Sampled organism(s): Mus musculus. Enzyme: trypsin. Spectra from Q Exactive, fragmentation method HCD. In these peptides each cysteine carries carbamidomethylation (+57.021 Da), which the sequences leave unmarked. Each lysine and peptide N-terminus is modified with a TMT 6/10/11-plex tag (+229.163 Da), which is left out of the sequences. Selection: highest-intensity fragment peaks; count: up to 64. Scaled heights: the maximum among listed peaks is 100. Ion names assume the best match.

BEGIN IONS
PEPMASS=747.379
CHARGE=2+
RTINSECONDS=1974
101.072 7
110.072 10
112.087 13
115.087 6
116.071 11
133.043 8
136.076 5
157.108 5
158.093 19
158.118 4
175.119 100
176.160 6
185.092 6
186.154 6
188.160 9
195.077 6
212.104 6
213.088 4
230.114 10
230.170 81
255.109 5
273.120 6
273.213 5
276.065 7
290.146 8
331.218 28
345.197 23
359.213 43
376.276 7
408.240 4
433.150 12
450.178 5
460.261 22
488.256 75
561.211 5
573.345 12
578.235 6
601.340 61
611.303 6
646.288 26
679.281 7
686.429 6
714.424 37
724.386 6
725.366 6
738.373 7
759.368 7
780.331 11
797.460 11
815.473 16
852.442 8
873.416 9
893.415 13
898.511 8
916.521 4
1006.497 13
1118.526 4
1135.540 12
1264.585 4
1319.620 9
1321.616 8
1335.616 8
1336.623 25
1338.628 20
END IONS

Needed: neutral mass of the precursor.
1492.743 Da, found by subtracting 1.00728 from the m/z and multiplying the difference by 2.

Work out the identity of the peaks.
  175.119 y1 +R
  290.146 y2 +D
  450.178 y3 +C
  578.235 y4 +Q
  679.281 y5 +T
  780.331 y6 +T
  893.415 y7 +L
  1006.497 y8 +L
  1135.540 y9 +E
  359.213 b1 +E
  488.256 b2 +E
  601.340 b3 +L
  714.424 b4 +L
  815.473 b5 +T
  916.521 b6 +T
  157.108 y1-H2O
  158.093 y1-NH3
  273.120 y2-NH3
  433.150 y3-NH3
  561.211 y4-NH3
  797.460 b5-H2O
  898.511 b6-H2O
  331.218 a1
  460.261 a2
  573.345 a3
  686.429 a4
  738.373 p-H2O(2+)
  212.104 int(TQ-H2O)
  230.114 int(TQ)
  276.065 int(CD)
  101.072 Q immonium
  112.087 R-NH3 immonium
  133.043 C(cam) immonium
  230.170 tag ion

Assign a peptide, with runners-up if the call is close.
  EELLTTQCDR 0.99

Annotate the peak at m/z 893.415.
m/z 893.415 is labelled y7, which refers to the last 7 residues (LTTQCDR), charge 1+.